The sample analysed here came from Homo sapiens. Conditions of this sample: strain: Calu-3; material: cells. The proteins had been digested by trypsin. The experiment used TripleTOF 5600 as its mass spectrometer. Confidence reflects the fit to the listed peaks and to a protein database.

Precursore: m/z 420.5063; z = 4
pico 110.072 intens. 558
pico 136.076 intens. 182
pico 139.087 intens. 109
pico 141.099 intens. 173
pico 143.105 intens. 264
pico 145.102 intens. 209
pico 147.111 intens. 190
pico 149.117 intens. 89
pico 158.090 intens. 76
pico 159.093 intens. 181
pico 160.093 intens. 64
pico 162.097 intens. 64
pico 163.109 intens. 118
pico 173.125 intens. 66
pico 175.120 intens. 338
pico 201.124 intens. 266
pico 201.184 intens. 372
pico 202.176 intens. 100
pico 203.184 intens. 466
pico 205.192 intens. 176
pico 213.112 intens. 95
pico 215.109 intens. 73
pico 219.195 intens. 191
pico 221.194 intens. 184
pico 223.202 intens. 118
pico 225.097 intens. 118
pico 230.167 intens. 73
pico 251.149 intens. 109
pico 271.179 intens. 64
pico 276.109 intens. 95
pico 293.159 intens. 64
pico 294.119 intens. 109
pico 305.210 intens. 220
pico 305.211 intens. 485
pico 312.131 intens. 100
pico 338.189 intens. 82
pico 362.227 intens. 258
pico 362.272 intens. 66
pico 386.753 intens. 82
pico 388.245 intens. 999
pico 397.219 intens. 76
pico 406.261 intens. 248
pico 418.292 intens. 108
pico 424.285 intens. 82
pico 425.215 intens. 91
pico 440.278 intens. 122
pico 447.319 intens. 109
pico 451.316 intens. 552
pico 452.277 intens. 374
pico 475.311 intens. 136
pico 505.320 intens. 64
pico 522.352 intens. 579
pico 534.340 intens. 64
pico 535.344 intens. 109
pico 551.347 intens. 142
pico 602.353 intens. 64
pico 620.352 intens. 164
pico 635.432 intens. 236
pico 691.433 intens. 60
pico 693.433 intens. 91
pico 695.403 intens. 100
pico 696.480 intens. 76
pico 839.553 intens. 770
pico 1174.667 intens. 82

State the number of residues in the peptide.
Peptide length = 10 residues.

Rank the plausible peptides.
#1 [iTRAQ8plex]-TVDLSSHLAK[iTRAQ8plex]	firm, 99%

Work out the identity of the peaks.
y1 at 451.316, y2 at 522.352, y3 at 635.432, y4 2+ at 386.753, y8 at 1174.667, b1 at 406.261, b2 at 505.320, b3 at 620.352, b3-H2O at 602.353, internal SSH-H2O at 294.119, internal SSH at 312.131, internal LSSH at 425.215, imm. H at 110.072, whole tag at 305.211

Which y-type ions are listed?
y1, y2, y3, y4 and y8.

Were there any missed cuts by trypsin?
No site was missed.

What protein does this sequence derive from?
Dolichyl-diphosphooligosaccharide--protein glycosyltransferase subunit 1 (RPN1, P04843), residues 39 to 48.